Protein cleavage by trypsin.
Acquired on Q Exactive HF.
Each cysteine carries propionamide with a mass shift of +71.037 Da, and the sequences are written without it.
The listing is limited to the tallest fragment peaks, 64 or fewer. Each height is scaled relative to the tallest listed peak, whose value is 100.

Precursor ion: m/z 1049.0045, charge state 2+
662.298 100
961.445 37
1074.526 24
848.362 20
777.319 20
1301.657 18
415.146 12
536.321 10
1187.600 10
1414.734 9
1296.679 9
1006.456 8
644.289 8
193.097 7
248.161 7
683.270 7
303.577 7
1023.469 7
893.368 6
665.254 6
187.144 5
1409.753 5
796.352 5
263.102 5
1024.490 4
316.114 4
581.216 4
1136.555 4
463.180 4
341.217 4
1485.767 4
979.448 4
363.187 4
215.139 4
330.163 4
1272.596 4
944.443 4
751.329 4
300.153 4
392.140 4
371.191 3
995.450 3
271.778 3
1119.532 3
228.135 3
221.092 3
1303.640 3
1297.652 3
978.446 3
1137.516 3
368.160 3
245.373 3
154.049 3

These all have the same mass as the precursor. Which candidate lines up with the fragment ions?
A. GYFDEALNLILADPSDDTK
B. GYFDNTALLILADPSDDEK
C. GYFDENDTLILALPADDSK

It is A, GYFDEALNLILADPSDDTK. Series b and y, matched ions: 17 for A, 2 for B and 3 for C.

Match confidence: 0.99
Annotated peaks:
248.161 → y2
363.187 → y3
662.298 → y6
777.319 → y7
848.362 → y8
961.445 → y9
1074.526 → y10
1187.600 → y11
1301.657 → y12
1414.734 → y13
1485.767 → y14
221.092 → b2
368.160 → b3
683.270 → b6
796.352 → b7
1023.469 → b9
1136.555 → b10
644.289 → y6-18
665.254 → b6-18
893.368 → b8-17
1006.456 → b9-17
1119.532 → b10-17
1303.640 → b12-17
193.097 → a2
228.135 → int. LN
263.102 → int. FD
300.153 → int. LAD
316.114 → int. DEA
341.217 → int. LNL
415.146 → int. DPSD
463.180 → int. FDEA